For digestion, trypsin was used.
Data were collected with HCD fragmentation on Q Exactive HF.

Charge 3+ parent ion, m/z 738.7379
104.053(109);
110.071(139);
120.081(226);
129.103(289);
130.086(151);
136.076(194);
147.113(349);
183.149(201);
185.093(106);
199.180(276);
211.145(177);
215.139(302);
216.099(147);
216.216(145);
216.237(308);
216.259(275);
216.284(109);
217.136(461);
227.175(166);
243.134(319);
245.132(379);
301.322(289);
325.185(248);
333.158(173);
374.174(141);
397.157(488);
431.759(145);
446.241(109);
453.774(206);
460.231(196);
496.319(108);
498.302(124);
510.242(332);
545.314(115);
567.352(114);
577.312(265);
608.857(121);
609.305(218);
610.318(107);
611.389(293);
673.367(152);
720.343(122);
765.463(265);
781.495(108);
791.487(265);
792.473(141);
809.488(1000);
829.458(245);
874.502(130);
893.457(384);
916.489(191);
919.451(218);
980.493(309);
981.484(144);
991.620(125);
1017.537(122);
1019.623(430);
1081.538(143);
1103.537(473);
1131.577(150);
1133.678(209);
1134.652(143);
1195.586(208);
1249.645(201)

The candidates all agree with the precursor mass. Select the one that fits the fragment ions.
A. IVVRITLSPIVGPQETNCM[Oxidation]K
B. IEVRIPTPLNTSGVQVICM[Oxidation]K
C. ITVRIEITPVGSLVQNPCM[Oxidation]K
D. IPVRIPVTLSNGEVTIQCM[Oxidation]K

It is B, IEVRIPTPLNTSGVQVICM[Oxidation]K. Matches among the b and y ions: 2 for A, 15 for B, 3 for C and 4 for D.

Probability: 99%
Labelled peaks: 104.053 imm M; 129.103 y1-18; 130.086 y1-17; 147.113 y1; 183.149 IP-28 internal; 211.145 IP internal; 215.139 a2; 216.099 NT internal; 243.134 b2; 325.185 PLN internal; 333.158 y3-64; 397.157 y3; 446.241 y4-64; 453.774 b8(2+); 498.302 b4; 510.242 y4; 545.314 y5-64; 608.857 b11-18(2+); 609.305 y5; 611.389 b5; 673.367 y6-64; 720.343 y6-17; 781.495 a7; 809.488 b7; 829.458 y8-64; 893.457 y8; 916.489 y9-64; 980.493 y9; 1017.537 y10-64; 1019.623 b9; 1081.538 y10; 1131.577 y11-64; 1133.678 b10; 1195.586 y11